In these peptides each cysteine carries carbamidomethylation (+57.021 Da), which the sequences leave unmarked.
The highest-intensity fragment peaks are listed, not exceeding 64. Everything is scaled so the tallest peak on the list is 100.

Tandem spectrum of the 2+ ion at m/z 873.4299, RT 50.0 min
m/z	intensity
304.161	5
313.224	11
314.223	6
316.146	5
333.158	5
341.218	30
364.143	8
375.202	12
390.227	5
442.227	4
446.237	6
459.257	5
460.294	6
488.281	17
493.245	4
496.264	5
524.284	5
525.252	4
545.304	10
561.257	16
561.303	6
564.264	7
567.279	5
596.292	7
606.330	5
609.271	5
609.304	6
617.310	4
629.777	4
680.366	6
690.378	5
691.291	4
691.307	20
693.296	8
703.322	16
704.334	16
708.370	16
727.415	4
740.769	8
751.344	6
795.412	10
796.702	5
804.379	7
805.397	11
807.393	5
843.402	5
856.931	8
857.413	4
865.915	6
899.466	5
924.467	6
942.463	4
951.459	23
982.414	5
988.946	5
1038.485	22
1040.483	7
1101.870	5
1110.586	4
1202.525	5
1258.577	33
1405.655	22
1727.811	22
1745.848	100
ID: ALGVFGYSFLEENGSR, 90%
PTMs: none | Calculated monoisotopic mass: 1744.8420 Da | Precursor mass error: +1.8 ppm | Backbone bonds with an ion: 7 of 15 | Organism: Caulobacter vibrioides | Order taken from the database: A1-V4, E11-R16
What each peak is:
304.161	5	?
313.224	11	a4
314.223	6	?
316.146	5	?
333.158	5	?
341.218	30	b4
364.143	8	?
375.202	12	?
390.227	5	?
442.227	4	?
446.237	6	?
459.257	5	?
460.294	6	a5
488.281	17	b5
493.245	4	?
496.264	5	?
524.284	5	?
525.252	4	?
545.304	10	b6
561.257	16	?
561.303	6	?
564.264	7	?
567.279	5	?
596.292	7	?
606.330	5	?
609.271	5	?
609.304	6	?
617.310	4	?
629.777	4	y11^2
680.366	6	?
690.378	5	?
691.291	4	?
691.307	20	y6
693.296	8	?
703.322	16	y12^2
704.334	16	?
708.370	16	b7
727.415	4	?
740.769	8	?
751.344	6	?
795.412	10	b8
796.702	5	?
804.379	7	y7
805.397	11	?
807.393	5	?
843.402	5	?
856.931	8	?
857.413	4	?
865.915	6	?
899.466	5	?
924.467	6	b9-18
942.463	4	b9
951.459	23	y8
982.414	5	?
988.946	5	?
1038.485	22	y9
1040.483	7	?
1101.870	5	?
1110.586	4	?
1202.525	5	?
1258.577	33	y11
1405.655	22	y12
1727.811	22	?
1745.848	100	precursor

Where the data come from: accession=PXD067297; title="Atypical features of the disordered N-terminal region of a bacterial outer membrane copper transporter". The sample under study is from Caulobacter vibrioides NA1000. Experimental condition: strain: NA1000; medium: PYE. The protein sample was treated with trypsin for digestion. Run on timsTOF Pro.